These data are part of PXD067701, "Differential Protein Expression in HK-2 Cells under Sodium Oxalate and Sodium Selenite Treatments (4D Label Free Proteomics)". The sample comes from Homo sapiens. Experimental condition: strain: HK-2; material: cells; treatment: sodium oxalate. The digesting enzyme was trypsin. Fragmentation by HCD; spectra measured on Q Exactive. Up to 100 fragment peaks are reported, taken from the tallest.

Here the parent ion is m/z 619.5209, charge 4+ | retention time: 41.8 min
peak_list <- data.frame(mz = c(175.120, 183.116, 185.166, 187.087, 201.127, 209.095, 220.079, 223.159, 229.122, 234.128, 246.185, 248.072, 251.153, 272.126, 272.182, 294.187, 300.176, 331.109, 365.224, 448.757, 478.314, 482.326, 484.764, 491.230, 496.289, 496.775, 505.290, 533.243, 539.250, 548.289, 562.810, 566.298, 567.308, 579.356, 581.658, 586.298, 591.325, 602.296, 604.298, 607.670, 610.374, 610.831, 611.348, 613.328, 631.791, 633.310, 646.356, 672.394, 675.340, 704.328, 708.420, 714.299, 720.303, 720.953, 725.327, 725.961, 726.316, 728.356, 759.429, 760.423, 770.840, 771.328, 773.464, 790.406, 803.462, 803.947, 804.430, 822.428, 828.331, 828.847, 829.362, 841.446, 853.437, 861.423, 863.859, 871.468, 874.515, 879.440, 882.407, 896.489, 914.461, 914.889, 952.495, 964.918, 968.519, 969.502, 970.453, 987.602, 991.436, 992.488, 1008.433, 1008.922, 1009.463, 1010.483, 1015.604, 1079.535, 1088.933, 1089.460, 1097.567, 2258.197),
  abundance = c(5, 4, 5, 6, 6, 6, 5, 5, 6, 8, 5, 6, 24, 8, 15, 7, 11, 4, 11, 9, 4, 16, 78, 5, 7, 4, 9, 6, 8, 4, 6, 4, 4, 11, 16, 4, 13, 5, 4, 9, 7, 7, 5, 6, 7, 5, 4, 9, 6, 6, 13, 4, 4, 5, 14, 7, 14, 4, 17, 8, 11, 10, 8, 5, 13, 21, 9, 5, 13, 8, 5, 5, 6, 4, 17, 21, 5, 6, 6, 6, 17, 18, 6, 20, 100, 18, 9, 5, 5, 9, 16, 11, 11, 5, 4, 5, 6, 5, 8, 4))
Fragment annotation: 964.918 is y15^2+ | 863.859 is y13^2+ | 1008.433 is y16^2+ | 272.182 is a2 | 725.327 is y5 | 828.331 is y12^2+ | 770.840 is y11^2+ | 300.176 is b2 | 539.250 is y4 | 631.791 is y9^2+ | 725.961 is y17^3+ | 991.436 is y7 | 175.120 is y1 | 714.299 is b17^3+
Proposed sequence: LWC(cam)STTADYDRDHEWGFC(cam)R - 90%
Mods: carbamidomethylation on C3 and carbamidomethylation on C18; Mass error: +15.2 ppm; Share of listed intensity explained: 16%; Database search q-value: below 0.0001; Measured neutral mass: 2474.054 Da; Residues the ladder does not order: L1-W2, Y9-D10, R11-D12, H13-E14, G16-F17